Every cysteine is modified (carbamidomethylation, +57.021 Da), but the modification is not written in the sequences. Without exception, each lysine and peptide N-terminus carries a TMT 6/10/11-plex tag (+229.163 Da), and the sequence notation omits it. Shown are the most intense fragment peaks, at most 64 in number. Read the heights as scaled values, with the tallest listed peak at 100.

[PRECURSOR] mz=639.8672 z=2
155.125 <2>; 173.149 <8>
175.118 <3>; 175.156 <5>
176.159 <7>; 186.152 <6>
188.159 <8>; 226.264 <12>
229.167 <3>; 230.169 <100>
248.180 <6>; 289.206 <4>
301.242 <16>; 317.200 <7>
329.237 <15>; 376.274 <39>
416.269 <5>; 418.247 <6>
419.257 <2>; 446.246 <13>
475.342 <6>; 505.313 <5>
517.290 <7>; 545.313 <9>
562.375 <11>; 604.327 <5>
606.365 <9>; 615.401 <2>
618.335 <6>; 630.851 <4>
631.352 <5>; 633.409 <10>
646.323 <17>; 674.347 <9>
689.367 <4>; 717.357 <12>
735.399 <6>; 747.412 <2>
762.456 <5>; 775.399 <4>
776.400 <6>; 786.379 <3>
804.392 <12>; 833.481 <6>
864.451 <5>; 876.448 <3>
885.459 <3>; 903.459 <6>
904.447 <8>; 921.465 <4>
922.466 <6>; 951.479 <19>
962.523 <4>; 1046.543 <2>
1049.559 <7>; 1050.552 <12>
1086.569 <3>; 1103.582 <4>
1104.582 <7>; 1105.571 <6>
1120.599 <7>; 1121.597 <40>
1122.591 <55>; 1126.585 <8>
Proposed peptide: SEAEASVK
Chance of being right: 99%
Mods: only the fixed ones | Calculated monoisotopic mass: 1277.7233 Da | Intensity explained: 45% | Bonds covered: 7 of 7 | Organism: Homo sapiens | Precursor neutral mass: 1277.720 Da | Order taken from the database: none
Fragment ions: y1+ = 376.27 | y2+ = 475.34 | y3+ = 562.38 | y4+ = 633.41 | y5+ = 762.46 | y6+ = 833.48 | y7+ = 962.52 | b1+ = 317.20 | b2+ = 446.25 | b3+ = 517.29 | b4+ = 646.32 | b5+ = 717.36 | b6+ = 804.39 | b7+ = 903.46 | y4-H2O+ = 615.40 | b6-H2O+ = 786.38 | b7-H2O+ = 885.46 | a1+ = 289.21 | a2+ = 418.25 | a5+ = 689.37 | a6+ = 776.40 | precursor-NH3++ = 631.35 | intact tag = 230.17

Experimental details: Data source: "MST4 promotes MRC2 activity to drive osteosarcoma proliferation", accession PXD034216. The sample was prepared from Homo sapiens. The sample: strain: SaOS-2; material: osteosarcoma cells; tmt mix: MST4 overexpression and empty vector control, three replicates each. Proteolysis: trypsin. Data were collected with HCD fragmentation on Orbitrap Fusion.